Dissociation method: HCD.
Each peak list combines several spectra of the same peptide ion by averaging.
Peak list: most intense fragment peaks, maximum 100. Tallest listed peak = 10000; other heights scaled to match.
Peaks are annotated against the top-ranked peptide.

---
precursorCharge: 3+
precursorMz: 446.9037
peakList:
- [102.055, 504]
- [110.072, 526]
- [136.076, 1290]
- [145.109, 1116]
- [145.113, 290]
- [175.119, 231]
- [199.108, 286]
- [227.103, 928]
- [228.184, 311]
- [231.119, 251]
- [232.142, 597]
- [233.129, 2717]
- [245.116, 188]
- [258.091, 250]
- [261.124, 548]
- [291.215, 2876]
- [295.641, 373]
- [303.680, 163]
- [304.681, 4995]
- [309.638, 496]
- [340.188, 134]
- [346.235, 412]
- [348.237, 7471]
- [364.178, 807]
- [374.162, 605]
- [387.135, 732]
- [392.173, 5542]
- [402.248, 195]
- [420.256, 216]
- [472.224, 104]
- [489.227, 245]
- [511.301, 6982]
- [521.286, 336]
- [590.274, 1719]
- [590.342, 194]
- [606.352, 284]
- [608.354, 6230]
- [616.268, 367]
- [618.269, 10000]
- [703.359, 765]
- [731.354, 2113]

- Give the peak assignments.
  102.055 -> imm(E); 136.076 -> imm(Y); 145.109 -> intact tag; 199.108 -> int. PE-CO; 227.103 -> int. PE; 232.142 -> b1; 233.129 -> int. PY-CO; 258.091 -> int. C(cam)P; 261.124 -> int. PY; 291.215 -> y1; 304.681 -> y4++; 340.188 -> int. PEI; 348.237 -> y2; 364.178 -> a2; 374.162 -> b2-H2O; 387.135 -> int. C(cam)PE; 392.173 -> b2; 489.227 -> b3; 511.301 -> y3; 590.274 -> a4; 590.342 -> y4-H2O; 608.354 -> y4; 618.269 -> b4; 703.359 -> a5; 731.354 -> b5

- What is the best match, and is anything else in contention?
  (itraq4)-SC(cam)PEIPYGK(itraq4)
Conf.: confident
Could also be: none

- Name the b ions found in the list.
  b1, b2, b3, b4 and b5.

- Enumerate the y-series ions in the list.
  y1, y2, y3 and y4.

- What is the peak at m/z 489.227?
  The ion b3 accounts for m/z 489.227: the first 3 residues (SCP), charge 1+.